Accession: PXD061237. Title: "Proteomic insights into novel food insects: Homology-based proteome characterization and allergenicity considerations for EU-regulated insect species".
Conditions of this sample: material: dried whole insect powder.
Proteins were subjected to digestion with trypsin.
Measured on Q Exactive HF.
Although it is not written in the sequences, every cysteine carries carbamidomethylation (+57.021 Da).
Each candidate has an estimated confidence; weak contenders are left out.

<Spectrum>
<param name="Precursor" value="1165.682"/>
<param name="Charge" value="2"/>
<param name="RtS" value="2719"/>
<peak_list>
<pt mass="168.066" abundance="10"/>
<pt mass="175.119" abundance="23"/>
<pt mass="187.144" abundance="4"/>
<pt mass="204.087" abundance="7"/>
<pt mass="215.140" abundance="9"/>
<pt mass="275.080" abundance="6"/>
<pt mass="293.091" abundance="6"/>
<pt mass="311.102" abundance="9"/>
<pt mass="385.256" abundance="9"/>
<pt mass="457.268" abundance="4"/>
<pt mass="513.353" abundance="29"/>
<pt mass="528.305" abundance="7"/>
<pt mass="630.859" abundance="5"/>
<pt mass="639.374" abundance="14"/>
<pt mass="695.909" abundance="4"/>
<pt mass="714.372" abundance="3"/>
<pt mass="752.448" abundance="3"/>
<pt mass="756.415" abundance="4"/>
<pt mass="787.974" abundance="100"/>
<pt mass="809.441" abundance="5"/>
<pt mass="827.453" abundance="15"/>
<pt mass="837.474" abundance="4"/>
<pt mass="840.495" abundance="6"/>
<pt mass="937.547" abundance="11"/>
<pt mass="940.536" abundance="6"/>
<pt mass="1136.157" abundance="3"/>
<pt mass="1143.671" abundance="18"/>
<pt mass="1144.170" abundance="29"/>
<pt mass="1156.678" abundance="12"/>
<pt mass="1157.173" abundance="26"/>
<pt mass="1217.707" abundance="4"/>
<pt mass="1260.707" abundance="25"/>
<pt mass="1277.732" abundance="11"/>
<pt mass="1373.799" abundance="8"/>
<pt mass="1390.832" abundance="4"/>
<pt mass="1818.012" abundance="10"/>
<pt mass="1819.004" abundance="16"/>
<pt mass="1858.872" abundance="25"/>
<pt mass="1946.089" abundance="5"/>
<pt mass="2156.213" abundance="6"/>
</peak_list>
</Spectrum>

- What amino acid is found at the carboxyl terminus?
  The residue is arginine (R).

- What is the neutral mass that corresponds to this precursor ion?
  The value is 2329.349 Da, the product of (m/z − 1.00728) and 2.

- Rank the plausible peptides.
  1. TLIEALDAILPPSRPTEKPLR (99%)

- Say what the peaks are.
  y1 175.119
y3 385.256
y4 513.353
y7 840.495
y11 1277.732
y11^2 639.374
y12 1390.832
y12^2 695.909
y13^2 752.448
y14^2 787.974
y17^2 937.547
b2 215.140
b4 457.268
b5 528.305
b7 756.415
b8 827.453
b9 940.536
b17 1818.012
b18 1946.089
b20 2156.213
y11-NH3 1260.707
y11-NH3^2 630.859
y12-NH3 1373.799
b8-H2O 809.441
a2 187.144
p-H2O^2 1156.678
p-NH3^2 1157.173
b17 13C 1819.004

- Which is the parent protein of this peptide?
  Elongation factor 1-alpha (D0UNE9, Acheta domesticus), residues 168 to 188 (not unique: other genes encoding it, 2).